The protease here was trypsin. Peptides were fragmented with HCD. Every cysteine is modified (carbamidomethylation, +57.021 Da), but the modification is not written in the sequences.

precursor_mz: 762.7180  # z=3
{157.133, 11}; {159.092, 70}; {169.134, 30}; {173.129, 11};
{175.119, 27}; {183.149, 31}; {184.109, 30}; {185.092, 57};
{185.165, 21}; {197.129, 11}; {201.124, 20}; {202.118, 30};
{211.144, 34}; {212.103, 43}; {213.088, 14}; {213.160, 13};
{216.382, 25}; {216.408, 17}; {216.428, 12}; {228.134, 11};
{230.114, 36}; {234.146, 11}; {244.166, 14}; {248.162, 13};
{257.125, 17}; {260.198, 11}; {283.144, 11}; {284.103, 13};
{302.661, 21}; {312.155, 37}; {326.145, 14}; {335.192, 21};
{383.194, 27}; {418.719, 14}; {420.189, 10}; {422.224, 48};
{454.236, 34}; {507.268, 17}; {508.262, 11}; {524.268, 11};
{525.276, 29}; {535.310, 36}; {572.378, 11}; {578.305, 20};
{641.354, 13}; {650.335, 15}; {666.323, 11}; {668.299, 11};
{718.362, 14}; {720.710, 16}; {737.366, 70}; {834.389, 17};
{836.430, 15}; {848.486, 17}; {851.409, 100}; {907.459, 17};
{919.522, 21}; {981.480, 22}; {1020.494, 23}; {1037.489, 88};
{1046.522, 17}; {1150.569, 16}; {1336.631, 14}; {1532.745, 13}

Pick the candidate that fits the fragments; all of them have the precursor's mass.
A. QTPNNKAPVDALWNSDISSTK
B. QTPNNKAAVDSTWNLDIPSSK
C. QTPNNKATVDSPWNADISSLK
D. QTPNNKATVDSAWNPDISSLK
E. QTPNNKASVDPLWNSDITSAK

A (QTPNNKAPVDALWNSDISSTK).

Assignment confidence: 0.99
Ion assignments: 851.41 y8, 1037.49 y9, 159.09 y3-H2O++, 737.37 y7, 422.22 y4, 212.10 b2-H2O, 312.16 int(PVD), 230.11 b2, 535.31 y5, 202.12 a2, 169.13 int(PV-CO), 525.28 int(PNNKA), 383.19 int(APVD), 1020.49 y19-NH3++, 335.19 y3, 201.12 int(IS), 834.39 y8-NH3, 1150.57 y10, 650.34 y6, 326.15 int(PNN), 718.36 b13++, 213.09 b2-NH3, 1336.63 y12, 248.16 y2, 1532.75 y14, 197.13 int(PV), 173.13 int(IS-CO), 666.32 b6-NH3, 524.27 b10-H2O++